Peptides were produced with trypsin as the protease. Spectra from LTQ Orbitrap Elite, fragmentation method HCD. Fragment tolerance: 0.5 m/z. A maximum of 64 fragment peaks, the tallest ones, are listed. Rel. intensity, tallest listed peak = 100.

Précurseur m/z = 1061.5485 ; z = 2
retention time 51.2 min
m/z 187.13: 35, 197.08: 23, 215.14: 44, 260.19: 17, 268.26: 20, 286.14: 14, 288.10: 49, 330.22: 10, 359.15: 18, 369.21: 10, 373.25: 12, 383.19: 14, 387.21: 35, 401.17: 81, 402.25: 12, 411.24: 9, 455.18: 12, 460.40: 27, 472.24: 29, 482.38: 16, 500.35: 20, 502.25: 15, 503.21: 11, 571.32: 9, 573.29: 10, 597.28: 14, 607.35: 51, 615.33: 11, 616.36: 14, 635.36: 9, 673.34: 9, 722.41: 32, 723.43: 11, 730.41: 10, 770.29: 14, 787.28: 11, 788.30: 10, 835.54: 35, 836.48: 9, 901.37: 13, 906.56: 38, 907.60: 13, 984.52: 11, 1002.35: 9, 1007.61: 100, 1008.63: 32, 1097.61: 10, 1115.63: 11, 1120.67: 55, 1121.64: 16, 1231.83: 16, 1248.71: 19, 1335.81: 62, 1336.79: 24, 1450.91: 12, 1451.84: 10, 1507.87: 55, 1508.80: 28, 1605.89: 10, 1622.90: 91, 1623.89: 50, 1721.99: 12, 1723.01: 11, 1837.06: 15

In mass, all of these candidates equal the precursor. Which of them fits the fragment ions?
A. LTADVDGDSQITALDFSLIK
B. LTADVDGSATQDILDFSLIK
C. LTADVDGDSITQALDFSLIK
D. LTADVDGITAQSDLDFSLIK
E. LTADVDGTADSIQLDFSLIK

Answer: A
b and y ions matched: 24 for A, 16 for B, 20 for C, 16 for D and 16 for E.

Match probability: 99%
Peak identities: 260.19 is y2, 460.40 is y4, 607.35 is y5, 722.41 is y6, 835.54 is y7, 906.56 is y8, 1007.61 is y9, 1120.67 is y10, 1248.71 is y11, 1335.81 is y12, 1450.91 is y13, 1507.87 is y14, 1622.90 is y15, 1721.99 is y16, 1837.06 is y17, 215.14 is b2, 286.14 is b3, 401.17 is b4, 500.35 is b5, 615.33 is b6, 787.28 is b8, 1002.35 is b10, 1115.63 is b11, 1605.89 is y15-NH3, 197.08 is b2-H2O, 268.26 is b3-H2O, 383.19 is b4-H2O, 482.38 is b5-H2O, 597.28 is b6-H2O, 984.52 is b10-H2O, 1097.61 is b11-H2O, 187.13 is a2, 472.24 is a5, 373.25 is y3 or a4, 402.25 is b4 isotope, 723.43 is y6 isotope, 836.48 is y7 isotope, 907.60 is y8 isotope, 1008.63 is y9 isotope, 1121.64 is y10 isotope, 1336.79 is y12 isotope, 1451.84 is y13 isotope, 1508.80 is y14 isotope, 1623.89 is y15 isotope, 1723.01 is y16 isotope